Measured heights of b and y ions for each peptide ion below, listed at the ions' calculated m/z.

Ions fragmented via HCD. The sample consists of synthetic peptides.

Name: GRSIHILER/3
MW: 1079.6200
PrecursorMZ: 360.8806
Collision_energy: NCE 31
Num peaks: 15
175.119 490 y1
214.130 60 b2
276.156 280 b5(2+)
301.162 320 b3
304.162 190 y2
332.698 30 b6(2+)
334.198 110 y5(2+)
389.240 10 b7(2+)
414.246 549 b4
417.246 999 y3
434.256 10 y7(2+)
530.330 639 y4
551.305 529 b5
664.389 10 b6
667.389 40 y5

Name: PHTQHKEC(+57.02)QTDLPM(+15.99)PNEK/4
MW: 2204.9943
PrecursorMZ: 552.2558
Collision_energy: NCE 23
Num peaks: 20
235.119 30 b2
244.129 40 y4(2+)
366.173 999 y6(2+)
416.524 20 b10(3+)
422.715 60 y7(2+)
454.867 400 b11(3+)
487.251 350 y4
492.561 300 b12(3+)
524.912 90 b13(3+)
573.759 10 b9(2+)
573.924 70 b14(3+)
624.283 20 b10(2+)
634.286 90 y5
657.968 20 y16(3+)
681.796 639 b11(2+)
731.339 659 y6
738.338 969 b12(2+)
844.423 30 y7
860.383 30 b14(2+)
959.450 20 y8

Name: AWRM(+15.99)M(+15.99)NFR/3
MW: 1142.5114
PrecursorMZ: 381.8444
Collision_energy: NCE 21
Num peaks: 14
175.119 30 y1
207.616 20 b3(2+)
258.124 120 b2
281.134 20 b4(2+)
322.187 60 y2
354.651 10 b5(2+)
365.654 20 y5(2+)
414.225 20 b3
436.230 90 y3
443.705 999 y6(2+)
536.744 809 y7(2+)
561.260 10 b4
583.266 20 y4
730.301 10 y5

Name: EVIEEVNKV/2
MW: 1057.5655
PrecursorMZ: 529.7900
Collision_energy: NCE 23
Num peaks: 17
118.086 95 y1
229.118 476 b2
246.181 119 y2
342.202 119 b3
359.193 71 y6(2+)
360.224 285 y3
415.735 595 y7(2+)
459.293 309 y4
465.269 48 y8(2+)
471.245 166 b4
588.335 500 y5
600.288 119 b5
699.356 166 b6
717.378 999 y6
813.399 48 b7
830.462 904 y7
941.494 24 b8

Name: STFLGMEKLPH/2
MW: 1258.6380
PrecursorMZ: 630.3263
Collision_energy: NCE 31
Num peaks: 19
156.077 999 y1
189.087 170 b2
253.130 893 y2
336.155 383 b3
366.214 128 y3
406.210 128 y7(2+)
449.239 53 b4
462.752 202 y8(2+)
494.309 96 y4
506.261 32 b5
536.286 446 y9(2+)
586.810 74 y10(2+)
623.351 106 y5
754.392 138 y6
811.413 839 y7
924.497 287 y8
1007.523 202 b9
1071.566 106 y9
1104.576 85 b10

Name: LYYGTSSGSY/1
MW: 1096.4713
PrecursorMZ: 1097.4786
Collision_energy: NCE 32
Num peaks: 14
182.081 300 y1
269.113 380 y2
277.155 999 b2
326.135 180 y3
413.167 200 y4
440.218 100 b3
497.239 200 b4
500.199 290 y5
598.287 60 b5
601.246 160 y6
658.268 230 y7
685.319 60 b6
821.331 370 y8
916.405 120 b9

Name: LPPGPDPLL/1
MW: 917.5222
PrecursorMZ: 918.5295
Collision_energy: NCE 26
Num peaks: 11
211.144 130 b2
308.197 20 b3
342.239 60 y3
365.218 30 b4
554.318 90 y5
577.298 450 b6
611.340 30 y6
674.351 20 b7
708.393 739 y7
787.435 190 b8
805.445 999 y8

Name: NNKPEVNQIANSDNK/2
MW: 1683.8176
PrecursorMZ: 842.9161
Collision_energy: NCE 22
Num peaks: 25
147.113 13 y1
229.093 135 b2
261.156 175 y2
357.188 162 b3
376.183 27 y3
463.215 54 y4
577.258 54 y5
583.283 27 b5
648.295 108 y6
664.826 40 y12(2+)
682.352 40 b6
728.873 338 y13(2+)
761.379 27 y7
769.863 40 b14(2+)
785.895 95 y14(2+)
889.437 27 y8
924.453 40 b8
1003.480 81 y9
1037.537 81 b9
1102.549 40 y10
1108.575 54 b10
1222.617 40 b11
1328.644 999 y12
1424.676 162 b13
1538.719 27 b14

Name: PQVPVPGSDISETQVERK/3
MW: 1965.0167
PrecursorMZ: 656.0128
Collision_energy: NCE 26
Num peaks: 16
226.119 440 b2
303.214 20 y2
325.187 380 b3
488.757 20 y8(2+)
521.308 60 b5
545.299 20 y9(2+)
723.365 589 y13(2+)
760.431 20 y6
772.899 40 y14(2+)
821.426 999 y15(2+)
870.960 320 y16(2+)
877.441 30 b9
889.474 10 y7
934.989 20 y17(2+)
976.506 40 y8
1445.723 30 y13

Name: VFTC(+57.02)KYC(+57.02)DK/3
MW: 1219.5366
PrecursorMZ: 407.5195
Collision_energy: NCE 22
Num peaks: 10
147.113 30 y1
247.144 80 b2
262.140 10 y2
422.170 20 y3
437.183 110 y6(2+)
487.707 999 y7(2+)
561.241 949 y8(2+)
585.234 60 y4
713.329 60 y5
873.359 30 y6

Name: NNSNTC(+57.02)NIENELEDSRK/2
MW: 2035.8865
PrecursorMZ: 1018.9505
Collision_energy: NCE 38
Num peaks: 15
229.093 529 b2
303.214 40 y2
316.125 180 b3
390.246 999 y3
505.273 230 y4
531.216 60 b5
634.315 200 y5
747.400 330 y6
876.442 200 y7
990.485 480 y8
1119.528 589 y9
1232.612 250 y10
1346.655 220 y11
1506.685 150 y12
1607.733 40 y13

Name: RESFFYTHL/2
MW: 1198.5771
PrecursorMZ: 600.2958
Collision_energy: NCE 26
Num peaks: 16
132.102 20 y1
269.161 549 y2
286.151 10 b2
370.208 150 y3
457.724 20 y7(2+)
466.219 30 b7(2+)
520.251 40 b4
533.272 50 y4
534.749 679 b8(2+)
667.320 130 b5
680.340 20 y5
830.383 290 b6
914.441 100 y7
931.431 999 b7
1043.483 20 y8
1068.490 30 b8

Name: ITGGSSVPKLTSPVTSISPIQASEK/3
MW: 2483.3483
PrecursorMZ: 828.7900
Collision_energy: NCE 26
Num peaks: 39
215.139 150 b2
329.182 10 b4
363.187 30 y3
386.714 60 y7(2+)
416.214 30 b5
430.230 70 y8(2+)
434.225 50 y4
503.246 10 b6
562.283 50 y5
580.812 40 y11(2+)
602.314 130 b7
613.343 40 b13(2+)
662.877 50 b14(2+)
675.367 30 y6
678.872 110 y13(2+)
713.401 70 b15(2+)
756.917 50 b16(2+)
772.420 539 y7
813.459 10 b17(2+)
856.975 60 b18(2+)
859.452 999 y8
893.501 70 y17(2+)
942.028 280 y18(2+)
972.536 210 y9
991.562 30 y19(2+)
1035.078 60 y20(2+)
1041.594 50 b11
1059.568 240 y10
1078.594 30 y21(2+)
1107.105 50 y22(2+)
1128.626 120 b12
1135.616 480 y23(2+)
1160.616 350 y11
1186.139 140 y24(2+)
1259.684 40 y12
1324.747 70 b14
1356.737 50 y13
1443.769 20 y14
1512.827 10 b16